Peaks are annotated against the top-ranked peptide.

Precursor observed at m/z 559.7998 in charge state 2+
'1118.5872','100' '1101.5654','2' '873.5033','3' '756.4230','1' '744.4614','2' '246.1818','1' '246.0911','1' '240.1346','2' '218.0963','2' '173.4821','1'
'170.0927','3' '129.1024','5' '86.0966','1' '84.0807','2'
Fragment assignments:
  246.1818 y2 +KV
  744.4614 y6
  873.5033 y7 +E
  246.0911 b2 +NM
  218.0963 a2
  1118.5872 precursor
  84.0807 immonium K-NH3
  86.0966 immonium L/I
Candidates, best first:
* NMEEKIQKV - 90%
Mods: none
Monoisotopic mass: 1117.5801 Da
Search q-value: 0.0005
Organism: Homo sapiens
Neutral mass: 1117.585 Da
Order taken from the database: N1-M2, E4-Q7, K8-V9

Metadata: Sample: Homo sapiens. Sample conditions: run type: fraction series; strain: SK-N-MC expressing HLA-A*02:01; material: cells; health: Ewing sarcoma; treatment: untreated; extract: HLA class I peptides (bb7.2 immunoprecipitation); fraction: 3. Proteolytic digestion was not part of the sample preparation. Acquisition instrument: Orbitrap Fusion.